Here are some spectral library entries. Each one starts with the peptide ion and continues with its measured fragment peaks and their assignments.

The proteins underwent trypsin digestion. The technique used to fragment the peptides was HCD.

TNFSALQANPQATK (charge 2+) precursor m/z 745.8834
1275.67 : 0.280 <y12>, 1216.63 : 0.144, 1128.60 : 0.784 <y11>, 1111.58 : 0.069 <y11-NH3>, 1041.57 : 0.612 <y10>,
1010.61 : 0.100, 970.53 : 0.890 <y9>, 939.57 : 0.062, 857.45 : 0.820 <y8>, 840.42 : 0.340 <y8-NH3>,
839.44 : 0.108 <y8-H2O>, 826.49 : 0.083, 729.39 : 0.777 <y7>, 658.35 : 0.432 <y6>, 634.32 : 0.093 <b6>,
616.31 : 0.097 <b6-H2O>, 544.31 : 0.989 <y5>, 526.30 : 0.063 <y5-H2O>, 521.24 : 0.105 <b5>, 504.21 : 0.081 <b5-NH3>,
503.22 : 0.179 <b5-H2O>, 486.20 : 0.130, 458.20 : 0.070, 450.20 : 0.086 <b4>, 433.17 : 0.071 <b4-NH3>,
432.19 : 0.115 <b4-H2O>, 415.16 : 0.110, 405.18 : 0.062, 381.12 : 0.091, 363.17 : 0.304 <b3>,
356.16 : 0.085, 319.20 : 0.183 <y3>, 306.14 : 0.070 <int. FSA>, 288.13 : 0.113 <int. FSA-H2O>, 262.12 : 0.074 <int. NF>,
248.16 : 0.145 <y2>, 216.10 : 1.000 <b2>, 178.32 : 0.116, 147.11 : 0.079 <y1>, 129.07 : 0.065
Confidence in the match: 99%

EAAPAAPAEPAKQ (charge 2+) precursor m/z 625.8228
1050.56 : 0.053 <y11>, 979.52 : 0.532 <y10>, 882.47 : 0.161 <y9>, 833.45 : 0.077, 811.43 : 0.293 <y8>,
740.39 : 1.000 <y7>, 705.36 : 0.074, 643.34 : 0.044 <y6>, 594.32 : 0.125 <int. PAEPAK>, 572.30 : 0.048 <y5>,
554.29 : 0.035 <y5-H2O>, 537.27 : 0.138 <int. PAAPAE>, 525.78 : 0.069 <y11²⁺>, 511.25 : 0.086 <b6>, 490.26 : 0.537 <y10²⁺>,
466.23 : 0.064 <int. PAEPA>, 443.26 : 0.463 <y4>, 440.21 : 0.074 <b5>, 422.20 : 0.173 <b5-H2O>, 408.22 : 0.036 <int. PAAPA>,
406.22 : 0.064 <y8²⁺>, 394.21 : 0.046, 370.70 : 0.077 <y7²⁺>, 369.18 : 0.075 <b4>, 351.17 : 0.124 <b4-H2O>,
311.17 : 0.073 <int. AAPA>, 298.14 : 0.089 <int. PAE>, 297.19 : 0.167 <int. PAK>, 275.17 : 0.081 <y2>, 272.12 : 0.083 <b3>,
254.11 : 0.047 <b3-H2O>, 240.13 : 0.346 <int. AAP>, 226.12 : 0.057, 201.09 : 0.227 <b2>, 183.08 : 0.054 <b2-H2O>,
173.09 : 0.071 <a2>, 169.10 : 0.226 <int. AP>, 147.08 : 0.086 <y1>, 141.10 : 0.081 <int. AP-CO>, 129.10 : 0.094
Confidence in the match: 99%

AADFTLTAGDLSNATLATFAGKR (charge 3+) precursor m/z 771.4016
1521.80 : 0.207 <y15>, 1315.66 : 0.863, 1314.75 : 0.257, 1236.67 : 0.738 <y12>, 1201.66 : 0.194,
1187.60 : 0.227, 1149.64 : 0.548 <y11>, 1035.59 : 0.433 <y10>, 964.56 : 0.993 <y9>, 958.53 : 0.188,
954.51 : 0.395 <y19²⁺>, 903.99 : 0.617 <y18²⁺>, 887.50 : 0.339, 863.51 : 0.558 <y8>, 847.45 : 1.000 <y17²⁺>,
835.38 : 0.188, 796.92 : 0.675 <y16²⁺>, 774.41 : 0.371, 761.40 : 0.676 <y15²⁺>, 750.42 : 0.784 <y7>,
702.40 : 0.362, 701.39 : 0.255, 679.39 : 0.518 <y6>, 645.37 : 0.240, 578.34 : 0.216 <y5>,
545.30 : 0.193, 506.22 : 0.221 <b5>, 488.21 : 0.250 <b5-H2O>, 386.21 : 0.224, 377.18 : 0.233 <int. TFAG>,
346.21 : 0.257, 346.14 : 0.212, 284.20 : 0.195, 258.11 : 0.744 <b3>, 235.11 : 0.186,
228.13 : 0.248, 227.18 : 0.274, 199.18 : 0.697, 178.32 : 0.461, 175.12 : 0.247 <y1>
Confidence in the match: 99%